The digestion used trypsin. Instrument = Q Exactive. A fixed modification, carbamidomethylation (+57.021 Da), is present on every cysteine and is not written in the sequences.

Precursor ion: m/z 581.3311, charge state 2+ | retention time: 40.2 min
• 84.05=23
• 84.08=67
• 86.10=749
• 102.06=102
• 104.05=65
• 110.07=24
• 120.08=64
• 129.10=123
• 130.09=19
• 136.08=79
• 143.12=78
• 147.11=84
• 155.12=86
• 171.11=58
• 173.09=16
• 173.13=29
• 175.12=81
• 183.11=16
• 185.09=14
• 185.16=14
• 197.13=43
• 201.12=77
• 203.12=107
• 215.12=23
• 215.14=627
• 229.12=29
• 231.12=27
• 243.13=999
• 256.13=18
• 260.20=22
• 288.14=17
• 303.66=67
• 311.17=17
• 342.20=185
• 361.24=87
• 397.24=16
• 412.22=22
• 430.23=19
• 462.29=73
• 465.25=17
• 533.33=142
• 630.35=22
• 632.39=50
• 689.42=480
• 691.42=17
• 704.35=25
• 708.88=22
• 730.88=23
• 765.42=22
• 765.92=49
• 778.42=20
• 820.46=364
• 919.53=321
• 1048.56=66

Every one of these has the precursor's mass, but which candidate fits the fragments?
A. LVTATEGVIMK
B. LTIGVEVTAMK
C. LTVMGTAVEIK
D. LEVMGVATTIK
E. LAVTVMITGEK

Pick D, LEVMGVATTIK.

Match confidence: 99%
Interpreted peaks: 243.13 b2, 86.10 imm L/I, 215.14 a2, 689.42 y7, 820.46 y8, 919.53 y9, 342.20 b3, 533.33 y5, 129.10 y1-H2O, 203.12 int. VM-CO, 102.06 imm E, 361.24 y3, 147.11 y1, 143.12 int. VA-CO, 201.12 int. EV-CO, 462.29 y4, 84.08 imm K-NH3, 1048.56 y10, 104.05 imm M, 171.11 int. VA, 632.39 y6, 229.12 int. EV, 231.12 int. VM, 84.05 imm E-H2O, 260.20 y2, 130.09 y1-NH3, 288.14 int. VMG, 173.09 int. AT